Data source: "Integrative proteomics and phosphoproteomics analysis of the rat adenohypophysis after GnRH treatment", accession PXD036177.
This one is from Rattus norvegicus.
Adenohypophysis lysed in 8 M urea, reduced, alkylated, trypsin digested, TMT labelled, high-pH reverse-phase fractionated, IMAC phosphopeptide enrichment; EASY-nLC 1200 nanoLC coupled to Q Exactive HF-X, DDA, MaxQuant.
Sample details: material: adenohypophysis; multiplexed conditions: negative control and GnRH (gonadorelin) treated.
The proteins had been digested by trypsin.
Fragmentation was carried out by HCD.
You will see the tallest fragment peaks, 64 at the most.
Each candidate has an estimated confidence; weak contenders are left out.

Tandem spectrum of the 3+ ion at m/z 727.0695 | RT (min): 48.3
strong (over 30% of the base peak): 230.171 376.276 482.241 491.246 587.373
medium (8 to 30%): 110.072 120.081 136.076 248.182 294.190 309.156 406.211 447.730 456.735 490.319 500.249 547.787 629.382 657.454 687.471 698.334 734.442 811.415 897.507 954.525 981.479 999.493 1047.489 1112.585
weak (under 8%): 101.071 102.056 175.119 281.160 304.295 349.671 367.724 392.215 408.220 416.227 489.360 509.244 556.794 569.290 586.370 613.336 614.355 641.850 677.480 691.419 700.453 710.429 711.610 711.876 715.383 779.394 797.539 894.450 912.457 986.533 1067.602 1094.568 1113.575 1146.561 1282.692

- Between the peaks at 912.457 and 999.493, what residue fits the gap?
  That is a gap of 87.036, so it matches serine (S) (residue mass 87.032).

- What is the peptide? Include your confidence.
  [+229.1629]-HSDELTSLLGYFPNK[+229.1629]
Chance of being right: 99%

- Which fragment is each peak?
  102.056 [immonium E]; 110.072 [immonium H]; 120.081 [immonium F]; 136.076 [immonium Y]; 230.171 [intact tag]; 294.190 [y3(2+)]; 349.671 [b4(2+)]; 367.724 [y4(2+)]; 376.276 [y1]; 406.211 [b5(2+)]; 447.730 [b6-H2O(2+)]; 456.735 [b6(2+)]; 490.319 [y2]; 491.246 [b7-H2O(2+)]; 500.249 [b7(2+)]; 547.787 [b8-H2O(2+)]; 556.794 [b8(2+)]; 569.290 [b3]; 587.373 [y3]; 613.336 [b9(2+)]; 641.850 [b10(2+)]; 698.334 [b4]; 734.442 [y4]; 811.415 [b5]; 894.450 [b6-H2O]; 897.507 [y5]; 912.457 [b6]; 954.525 [y6]; 981.479 [b7-H2O]; 999.493 [b7]; 1067.602 [y7]; 1094.568 [b8-H2O]; 1112.585 [b8]; 1282.692 [b10]